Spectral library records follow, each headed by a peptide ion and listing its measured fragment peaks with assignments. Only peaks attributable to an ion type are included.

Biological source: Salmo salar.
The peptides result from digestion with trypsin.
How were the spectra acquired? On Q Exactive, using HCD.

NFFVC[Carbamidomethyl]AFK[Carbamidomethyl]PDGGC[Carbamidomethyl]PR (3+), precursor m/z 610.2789
120.0809 100 F immonium
133.0426 6 C(cam) immonium
175.1187 5 y1
204.0806 6 internal C[Carbamidomethyl]A-CO
219.1132 8 internal AF
232.0750 6 internal C[Carbamidomethyl]A
234.1235 60 a2
260.1070 4 internal VC[Carbamidomethyl]
262.1185 14 b2
272.1718 5 y2
331.1436 4 y6(2+)
379.1413 5 internal C[Carbamidomethyl]AF
407.1733 4 internal FVC[Carbamidomethyl]
409.1871 14 b3
472.2232 4 y8(2+)
546.2457 23 y5
661.2894 15 y11(2+)
710.8223 4 y12(2+)
758.3224 43 y7
784.3593 4 y13(2+)
943.4373 5 y8
Confidence in the match: 0.90